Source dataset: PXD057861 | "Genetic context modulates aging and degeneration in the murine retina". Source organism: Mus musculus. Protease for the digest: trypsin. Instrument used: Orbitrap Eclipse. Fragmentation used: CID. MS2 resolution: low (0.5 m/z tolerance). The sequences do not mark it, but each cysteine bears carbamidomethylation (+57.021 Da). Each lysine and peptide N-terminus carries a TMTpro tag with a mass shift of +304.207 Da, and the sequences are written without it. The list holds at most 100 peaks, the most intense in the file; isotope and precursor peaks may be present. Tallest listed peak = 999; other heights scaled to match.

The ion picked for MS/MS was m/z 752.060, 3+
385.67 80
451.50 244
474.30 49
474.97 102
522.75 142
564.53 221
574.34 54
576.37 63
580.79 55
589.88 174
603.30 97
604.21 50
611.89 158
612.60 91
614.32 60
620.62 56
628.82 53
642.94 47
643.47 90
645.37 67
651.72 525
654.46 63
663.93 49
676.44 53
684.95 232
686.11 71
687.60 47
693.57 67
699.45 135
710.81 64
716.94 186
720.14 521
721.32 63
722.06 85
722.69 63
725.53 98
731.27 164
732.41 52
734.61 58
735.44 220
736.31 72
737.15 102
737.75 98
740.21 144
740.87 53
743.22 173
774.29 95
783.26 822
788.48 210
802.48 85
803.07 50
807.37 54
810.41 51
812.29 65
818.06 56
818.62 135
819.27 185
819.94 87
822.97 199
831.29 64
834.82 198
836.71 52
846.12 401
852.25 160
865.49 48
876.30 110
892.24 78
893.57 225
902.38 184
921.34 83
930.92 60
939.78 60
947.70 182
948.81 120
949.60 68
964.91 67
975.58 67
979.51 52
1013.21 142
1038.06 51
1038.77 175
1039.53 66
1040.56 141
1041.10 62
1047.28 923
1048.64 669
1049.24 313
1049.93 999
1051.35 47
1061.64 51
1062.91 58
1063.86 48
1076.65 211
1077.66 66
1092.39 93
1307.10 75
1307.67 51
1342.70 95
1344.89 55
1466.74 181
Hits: {"EWDVLETECHSLK": "near certain"}
Molecular formula: C87[13C]14H158N20[15N]4O31S | Monoisotopic mass: 2253.1597 Da | Explained intensity: 20% | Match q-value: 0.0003 | Protein match: Sarcolemmal membrane-associated protein (Slmap, Q3URD3) | Protein positions: 682-694 | Order not fixed by the main ion series: E1-W2, V4-L5, T7-C9
Peak annotations:
- y3, 651.72
- b11(2+), 846.12
- y1, 451.50
- b12-H2O(2+), 893.57
- y2, 564.53
- b3, 735.44
- b6, 1076.65
- y4, 788.48
- b5, 947.70
- b9, 1466.74
- b10(2+), 802.48
- b3 13C, 736.31
- b2, 620.62
- y11(2+), 818.06
- y8, 1307.67